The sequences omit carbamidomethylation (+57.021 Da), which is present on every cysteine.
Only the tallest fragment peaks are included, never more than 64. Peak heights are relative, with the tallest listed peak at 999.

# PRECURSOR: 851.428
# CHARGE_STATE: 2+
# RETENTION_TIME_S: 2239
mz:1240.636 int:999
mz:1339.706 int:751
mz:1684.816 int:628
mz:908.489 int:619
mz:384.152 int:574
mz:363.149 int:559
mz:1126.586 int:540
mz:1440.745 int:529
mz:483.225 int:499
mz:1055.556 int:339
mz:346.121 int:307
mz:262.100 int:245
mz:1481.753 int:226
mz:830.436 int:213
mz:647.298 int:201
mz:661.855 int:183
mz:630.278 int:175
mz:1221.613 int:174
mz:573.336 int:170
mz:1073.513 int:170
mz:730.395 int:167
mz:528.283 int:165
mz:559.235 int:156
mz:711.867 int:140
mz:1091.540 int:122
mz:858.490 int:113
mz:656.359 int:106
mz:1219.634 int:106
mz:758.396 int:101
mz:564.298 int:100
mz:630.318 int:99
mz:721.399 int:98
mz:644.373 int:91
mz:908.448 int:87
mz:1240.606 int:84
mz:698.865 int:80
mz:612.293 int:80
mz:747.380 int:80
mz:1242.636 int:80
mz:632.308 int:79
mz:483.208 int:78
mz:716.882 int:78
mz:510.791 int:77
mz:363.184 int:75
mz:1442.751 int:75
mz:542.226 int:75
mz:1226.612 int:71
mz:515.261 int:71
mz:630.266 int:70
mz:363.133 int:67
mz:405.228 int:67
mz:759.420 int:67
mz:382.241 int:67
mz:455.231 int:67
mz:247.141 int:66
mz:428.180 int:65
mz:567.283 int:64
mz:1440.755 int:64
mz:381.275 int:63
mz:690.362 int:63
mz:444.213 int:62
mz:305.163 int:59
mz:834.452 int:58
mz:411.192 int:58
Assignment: GYYVKPTVFANVTNE [0.99]
Mods: none
Share of listed intensity explained: 60%
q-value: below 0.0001
Source protein: Aldehyde dehydrogenase (CCNA_00424, A0A0H3C6U9)
Location: 357-371
Species: Caulobacter vibrioides
Observed mass: 1700.841 Da
Cleavage: one end was not made by the enzyme
Assignments: y2 = 262.100 | y3-NH3 = 346.121 | y3 = 363.149 | b3 = 384.152 | y4-H2O = 444.213 | a4 = 455.231 | b4 = 483.225 | b9++ = 528.283 | y5-NH3 = 559.235 | y6-NH3 = 630.278 | y6 = 647.298 | b6-H2O = 690.362 | b13-H2O++ = 711.867 | b8 = 908.489 | b9 = 1055.556 | y10-H2O = 1073.513 | y10 = 1091.540 | b10 = 1126.586 | y11 = 1219.634 | b11 = 1240.636 | b12 = 1339.706 | b13 = 1440.755 | y13 = 1481.753

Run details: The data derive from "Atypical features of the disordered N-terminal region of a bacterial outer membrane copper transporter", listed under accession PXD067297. This one is from Caulobacter vibrioides NA1000. Experimental condition: strain: NA1000; medium: PYE. Proteolysis: trypsin. MS instrument: timsTOF Pro.